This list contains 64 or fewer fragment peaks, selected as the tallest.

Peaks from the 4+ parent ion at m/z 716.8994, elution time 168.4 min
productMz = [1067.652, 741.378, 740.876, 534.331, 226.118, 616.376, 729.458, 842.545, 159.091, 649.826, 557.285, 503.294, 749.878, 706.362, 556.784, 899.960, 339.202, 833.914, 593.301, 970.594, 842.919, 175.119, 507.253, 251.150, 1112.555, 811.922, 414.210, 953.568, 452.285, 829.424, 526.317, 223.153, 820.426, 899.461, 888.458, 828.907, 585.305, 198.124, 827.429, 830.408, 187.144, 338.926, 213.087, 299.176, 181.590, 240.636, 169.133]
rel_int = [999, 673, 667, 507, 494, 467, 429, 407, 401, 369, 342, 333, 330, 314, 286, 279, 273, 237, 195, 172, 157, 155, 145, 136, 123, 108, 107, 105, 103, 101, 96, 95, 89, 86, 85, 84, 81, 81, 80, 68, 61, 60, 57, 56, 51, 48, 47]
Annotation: 175.119 is y1 | 503.294 is y4 | 616.376 is y5 | 729.458 is y6 | 842.545 is y7 | 970.594 is y8 | 1067.652 is y9 | 534.331 is y9^2 | 251.150 is b2 | 593.301 is b5 | 414.210 is b7^2 | 507.253 is b8^2 | 1112.555 is b9 | 556.784 is b9^2 | 649.826 is b10^2 | 706.362 is b11^2 | 749.878 is b12^2 | 842.919 is b13^2 | 899.461 is b14^2 | 953.568 is y8-NH3 | 740.876 is b12-H2O^2 | 833.914 is b13-H2O^2 | 223.153 is a2 | 198.124 is PQ-CO internal | 226.118 is PQ internal | 339.202 is IPQ internal | 452.285 is IPQL internal | 159.091 is imm. W | 557.285 is b9^2 13C | 741.378 is b12-H2O^2 13C
Putative IDs: {"HLDQVPHWVWLSWIPQLLISLQR": "50%", "HLDQVPHWVWLSWIPQLLLSLQR": "50%"}
Measured neutral mass: 2863.568 Da

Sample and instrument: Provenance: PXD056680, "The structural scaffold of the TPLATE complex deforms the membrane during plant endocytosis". The sample was taken from Arabidopsis thaliana. Digest: trypsin.